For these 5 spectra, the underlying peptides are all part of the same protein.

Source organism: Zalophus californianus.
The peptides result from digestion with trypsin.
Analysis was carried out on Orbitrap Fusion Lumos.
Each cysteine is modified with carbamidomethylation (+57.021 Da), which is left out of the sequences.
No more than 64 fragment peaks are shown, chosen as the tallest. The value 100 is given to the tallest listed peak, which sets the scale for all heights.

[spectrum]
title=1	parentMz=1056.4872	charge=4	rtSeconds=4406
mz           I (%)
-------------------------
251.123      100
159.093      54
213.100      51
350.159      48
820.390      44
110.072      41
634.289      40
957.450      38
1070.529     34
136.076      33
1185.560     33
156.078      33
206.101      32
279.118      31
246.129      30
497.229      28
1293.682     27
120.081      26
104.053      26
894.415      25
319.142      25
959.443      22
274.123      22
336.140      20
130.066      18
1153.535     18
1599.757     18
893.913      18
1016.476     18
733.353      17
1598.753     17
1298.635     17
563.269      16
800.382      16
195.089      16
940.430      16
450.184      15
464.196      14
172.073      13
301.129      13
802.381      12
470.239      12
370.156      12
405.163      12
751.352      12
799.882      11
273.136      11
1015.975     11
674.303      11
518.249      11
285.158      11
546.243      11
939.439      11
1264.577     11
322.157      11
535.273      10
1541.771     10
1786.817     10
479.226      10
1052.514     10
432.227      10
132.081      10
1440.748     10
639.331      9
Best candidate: MFGNLQGLTMHVGDEVNWYLMGMGNEIDLHSVHFHGH, confident, 99%
Matched peaks: a2 = 251.123; imm(W) = 159.093; y2 = 213.100; y3 = 350.159; y7 = 820.390; imm(H) = 110.072; y5 = 634.289; y8 = 957.450; y9 = 1070.529; imm(Y) = 136.076; y10 = 1185.560; y1 = 156.078; b2 = 279.118; y4 = 497.229; imm(F) = 120.081; imm(M) = 104.053; y16++ 13C = 894.415; internal FGN = 319.142; y17++ = 959.443; b3 = 336.140; b20++ = 1153.535; y14 13C = 1599.757; y16++ = 893.913; y18++ 13C = 1016.476; y6 = 733.353; y14 = 1598.753; y11 = 1298.635; b5 = 563.269; y14++ 13C = 800.382; y2-H2O = 195.089; b4 = 450.184; internal NWY = 464.196; internal GN = 172.073; internal NW = 301.129; y7-H2O = 802.381; internal TMH = 370.156; b14++ = 751.352; y14++ = 799.882; internal NW-CO = 273.136; y18++ = 1015.975; b6-NH3 = 674.303; internal GNL = 285.158; b5-NH3 = 546.243; y8-H2O = 939.439; a5 = 535.273; y16 = 1786.817; y8++ = 479.226; y9-H2O = 1052.514; internal FGNL = 432.227

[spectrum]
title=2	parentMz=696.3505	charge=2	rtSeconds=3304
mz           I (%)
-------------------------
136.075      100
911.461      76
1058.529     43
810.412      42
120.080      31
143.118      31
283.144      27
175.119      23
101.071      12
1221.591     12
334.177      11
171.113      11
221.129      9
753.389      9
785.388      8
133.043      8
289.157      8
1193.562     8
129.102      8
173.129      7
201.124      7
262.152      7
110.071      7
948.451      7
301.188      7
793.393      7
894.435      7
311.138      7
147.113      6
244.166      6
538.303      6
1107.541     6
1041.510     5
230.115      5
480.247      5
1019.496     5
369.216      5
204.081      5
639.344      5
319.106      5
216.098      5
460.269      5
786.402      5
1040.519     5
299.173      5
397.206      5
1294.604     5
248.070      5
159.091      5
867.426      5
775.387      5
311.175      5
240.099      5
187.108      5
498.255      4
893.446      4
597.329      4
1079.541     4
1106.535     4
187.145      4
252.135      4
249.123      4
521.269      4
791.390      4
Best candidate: GIYFTGNTYLSR, confident, 99%
Matched peaks: imm(Y) = 136.075; y8 = 911.461; y9 = 1058.529; y7 = 810.412; imm(F) = 120.080; a2 = 143.118; internal YF-CO = 283.144; y1 = 175.119; y10 = 1221.591; b3 = 334.177; b2 = 171.113; internal FT-CO = 221.129; y6 = 753.389; internal LS-CO = 173.129; internal LS = 201.124; y2 = 262.152; y7-NH3 = 793.393; y8-NH3 = 894.435; internal YF = 311.138; y4 = 538.303; y9-NH3 = 1041.510; y5 = 639.344; internal NT = 216.098; y9-H2O = 1040.519; y8-H2O = 893.446; internal FT = 249.123; y4-NH3 = 521.269

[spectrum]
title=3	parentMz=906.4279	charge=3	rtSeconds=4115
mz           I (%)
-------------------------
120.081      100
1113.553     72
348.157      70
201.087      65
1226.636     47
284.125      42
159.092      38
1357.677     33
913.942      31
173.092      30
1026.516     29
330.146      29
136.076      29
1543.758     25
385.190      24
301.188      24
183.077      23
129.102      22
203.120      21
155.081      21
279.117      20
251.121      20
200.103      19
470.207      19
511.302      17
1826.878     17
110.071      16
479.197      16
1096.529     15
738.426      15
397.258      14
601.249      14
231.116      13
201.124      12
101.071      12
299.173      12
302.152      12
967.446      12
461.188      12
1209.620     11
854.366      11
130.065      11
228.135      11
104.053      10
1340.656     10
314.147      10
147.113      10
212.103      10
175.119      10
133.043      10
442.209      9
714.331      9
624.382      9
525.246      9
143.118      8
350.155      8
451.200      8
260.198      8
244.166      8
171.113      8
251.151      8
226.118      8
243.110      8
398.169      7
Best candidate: EAFMVAQNPGEWMLSCQNLNHLK, confident, 99%
Matched peaks: imm(F) = 120.081; y9 = 1113.553; b3 = 348.157; b2 = 201.087; y10 = 1226.636; internal PGE = 284.125; imm(W) = 159.092; y11 = 1357.677; y15++ = 913.942; a2 = 173.092; y8 = 1026.516; b3-H2O = 330.146; y12 = 1543.758; b2-H2O = 183.077; y1-H2O = 129.102; internal MV-CO = 203.120; internal PG = 155.081; internal FM = 279.117; internal FM-CO = 251.121; internal AQ = 200.103; internal PGEW = 470.207; y4 = 511.302; y15 = 1826.878; imm(H) = 110.071; b4 = 479.197; y9-NH3 = 1096.529; y6 = 738.426; y3 = 397.258; internal PGEWM = 601.249; internal MV = 231.116; internal LS = 201.124; imm(Q) = 101.071; internal VAQ = 299.173; b4-H2O = 461.188; y10-NH3 = 1209.620; internal NL = 228.135; imm(M) = 104.053; y11-NH3 = 1340.656; internal AQN = 314.147; y1 = 147.113; internal NP = 212.103; imm(C(cam)) = 133.043; internal PGEWML = 714.331; y5 = 624.382; internal VA-CO = 143.118; internal AFM = 350.155; a4 = 451.200; y2 = 260.198; internal VA = 171.113; internal HL = 251.151; internal QN = 243.110; internal NPGE = 398.169

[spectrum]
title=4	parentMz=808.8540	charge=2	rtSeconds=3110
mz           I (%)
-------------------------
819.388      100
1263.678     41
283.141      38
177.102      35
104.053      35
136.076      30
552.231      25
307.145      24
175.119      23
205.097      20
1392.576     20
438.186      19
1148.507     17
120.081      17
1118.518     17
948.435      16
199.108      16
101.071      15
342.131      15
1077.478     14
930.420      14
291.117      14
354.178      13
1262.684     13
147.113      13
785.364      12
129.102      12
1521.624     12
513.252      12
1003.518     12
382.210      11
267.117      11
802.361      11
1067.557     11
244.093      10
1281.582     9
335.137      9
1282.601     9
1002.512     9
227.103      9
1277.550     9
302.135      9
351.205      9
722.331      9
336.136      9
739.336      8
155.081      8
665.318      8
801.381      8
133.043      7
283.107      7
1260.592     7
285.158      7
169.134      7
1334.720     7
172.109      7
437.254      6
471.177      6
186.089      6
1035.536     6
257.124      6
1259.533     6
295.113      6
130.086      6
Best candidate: GFMYGNQPGLNMCK, confident, 99%
Matched peaks: y7 = 819.388; internal QPG = 283.141; a2 = 177.102; imm(M) = 104.053; imm(Y) = 136.076; y4 = 552.231; y2 = 307.145; b2 = 205.097; y3 = 438.186; imm(F) = 120.081; y10 = 1118.518; imm(Q) = 101.071; y8-NH3 = 930.420; y1 = 147.113; y1-H2O = 129.102; internal PGLNM = 513.252; internal PGLN = 382.210; internal MY-CO = 267.117; y7-NH3 = 802.361; y11 = 1281.582; internal YGN = 335.137; y6 = 722.331; b3 = 336.136; internal PG = 155.081; y5 = 665.318; imm(C(cam)) = 133.043; internal GLN = 285.158; internal MY = 295.113; y1-NH3 = 130.086

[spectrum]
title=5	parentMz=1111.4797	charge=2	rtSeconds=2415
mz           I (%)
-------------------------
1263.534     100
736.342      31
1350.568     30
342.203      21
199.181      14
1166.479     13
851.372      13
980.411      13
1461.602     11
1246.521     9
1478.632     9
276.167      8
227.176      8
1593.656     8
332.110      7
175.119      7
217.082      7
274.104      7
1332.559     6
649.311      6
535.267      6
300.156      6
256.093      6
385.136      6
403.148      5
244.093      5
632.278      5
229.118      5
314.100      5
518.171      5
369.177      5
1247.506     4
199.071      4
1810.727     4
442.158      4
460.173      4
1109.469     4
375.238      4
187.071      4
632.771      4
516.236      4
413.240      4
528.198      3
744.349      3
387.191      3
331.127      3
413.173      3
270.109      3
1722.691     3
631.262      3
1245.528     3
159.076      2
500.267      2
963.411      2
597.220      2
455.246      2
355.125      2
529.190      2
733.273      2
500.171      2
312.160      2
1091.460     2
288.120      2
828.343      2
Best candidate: ILDASEDQSPGEEDSNCVTR, confident, 99%
Matched peaks: y11 = 1263.534; y6 = 736.342; y12 = 1350.568; b3 = 342.203; a2 = 199.181; y10 = 1166.479; y7 = 851.372; y8 = 980.411; y13-NH3 = 1461.602; y11-NH3 = 1246.521; y13 = 1478.632; y2 = 276.167; b2 = 227.176; y14 = 1593.656; internal SED = 332.110; y1 = 175.119; internal SE = 217.082; internal DAS = 274.104; y12-H2O = 1332.559; y5 = 649.311; y4 = 535.267; internal LDA = 300.156; internal DAS-H2O = 256.093; internal DASE = 403.148; internal DQ = 244.093; y11++ = 632.278; internal LD = 229.118; internal SED-H2O = 314.100; internal SE-H2O = 199.071; internal SEDQ = 460.173; y9 = 1109.469; y3 = 375.238; internal DA = 187.071; b4 = 413.240; internal PGEED = 528.198; b7 = 744.349; internal LDAS = 387.191; internal DQS = 331.127; internal ASE-H2O = 270.109; y15 = 1722.691; y11-H2O = 1245.528; internal AS = 159.076; b5 = 500.267; y9-H2O = 1091.460; internal ASE = 288.120

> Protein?
Ceruloplasmin (LOC113918504, A0A6J2CL08).

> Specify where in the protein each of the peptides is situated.
ILDASEDQSPGEEDSNCVTR (157-176), EAFMVAQNPGEWMLSCQNLNHLK (322-344), GFMYGNQPGLNMCK (625-638), GIYFTGNTYLSR (657-668), MFGNLQGLTMHVGDEVNWYLMGMGNEIDLHSVHFHGH (965-1001).

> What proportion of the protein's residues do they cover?
10% of the protein: 106 of 1094 residues.